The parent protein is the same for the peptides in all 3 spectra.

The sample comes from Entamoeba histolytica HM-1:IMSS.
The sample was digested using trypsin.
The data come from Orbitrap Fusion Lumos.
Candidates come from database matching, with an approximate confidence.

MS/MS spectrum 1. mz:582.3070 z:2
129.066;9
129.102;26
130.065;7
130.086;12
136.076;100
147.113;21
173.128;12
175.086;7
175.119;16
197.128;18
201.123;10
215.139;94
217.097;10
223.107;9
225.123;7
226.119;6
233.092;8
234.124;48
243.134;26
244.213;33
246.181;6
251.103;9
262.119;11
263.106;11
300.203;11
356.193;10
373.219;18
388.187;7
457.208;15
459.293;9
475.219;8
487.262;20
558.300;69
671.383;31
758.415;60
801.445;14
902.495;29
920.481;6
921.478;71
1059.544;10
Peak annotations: 136.076 is immonium Y, 173.128 is int. SI-CO, 175.119 is y1, 201.123 is int. SI, 215.139 is a2, 223.107 is int. YS-CO, 225.123 is b2-H2O, 233.092 is int. YS-H2O, 243.134 is b2, 251.103 is int. YS, 356.193 is y3-NH3, 373.219 is y3, 388.187 is b3-H2O, 475.219 is b4-H2O, 487.262 is y4, 558.300 is y5, 671.383 is y6, 758.415 is y7, 921.478 is y8
Interpretation: EIYSIANPTR
Reliability: almost certain, 99%
Alternatives: none

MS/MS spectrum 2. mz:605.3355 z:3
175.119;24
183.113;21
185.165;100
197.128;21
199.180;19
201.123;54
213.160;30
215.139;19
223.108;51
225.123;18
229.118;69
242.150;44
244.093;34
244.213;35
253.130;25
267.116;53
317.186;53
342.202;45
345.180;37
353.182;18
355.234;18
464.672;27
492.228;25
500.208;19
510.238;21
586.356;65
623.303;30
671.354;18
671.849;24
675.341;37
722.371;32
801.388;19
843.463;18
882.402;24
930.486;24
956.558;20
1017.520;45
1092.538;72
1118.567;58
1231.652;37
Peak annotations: 201.123 is a2, 229.118 is b2, 342.202 is b3, 355.234 is int. LLQ, 586.356 is y5, 671.354 is y12-H2O++, 671.849 is y12-NH3++, 843.463 is y7, 930.486 is y8, 1017.520 is y9, 1118.567 is y10, 1231.652 is y11
Interpretation: LDLLQLTSSEQPDVKK
Reliability: almost certain, 99%
Alternatives: none

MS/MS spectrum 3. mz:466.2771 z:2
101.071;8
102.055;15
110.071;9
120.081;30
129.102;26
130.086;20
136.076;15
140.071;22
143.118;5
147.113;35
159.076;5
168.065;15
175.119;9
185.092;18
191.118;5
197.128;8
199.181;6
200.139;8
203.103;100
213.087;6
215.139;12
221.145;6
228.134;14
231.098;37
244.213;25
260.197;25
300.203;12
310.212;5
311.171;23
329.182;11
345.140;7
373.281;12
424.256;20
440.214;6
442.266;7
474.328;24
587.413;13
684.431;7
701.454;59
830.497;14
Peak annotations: 102.055 is immonium E, 129.102 is y1-H2O, 130.086 is y1-NH3, 147.113 is y1, 197.128 is int. LT-H2O, 200.139 is int. NL-CO, 203.103 is a2, 213.087 is b2-H2O, 215.139 is int. LT, 228.134 is int. NL, 231.098 is b2, 260.197 is y2, 311.171 is int. NLT-H2O, 329.182 is int. NLT, 345.140 is b3, 373.281 is y3, 440.214 is b4-H2O, 442.266 is int. NLTI, 474.328 is y4, 587.413 is y5, 684.431 is y6-NH3, 701.454 is y6, 830.497 is y7
Interpretation: TENLTILK
Reliability: almost certain, 99%
Alternatives: none

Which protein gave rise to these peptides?
V-type proton ATPase subunit H (EHI_068750, C4LU65).

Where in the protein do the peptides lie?
TENLTILK (121-128), EIYSIANPTR (160-169), LDLLQLTSSEQPDVKK (409-424).

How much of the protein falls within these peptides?
A total of 34 of 444 residues (8%).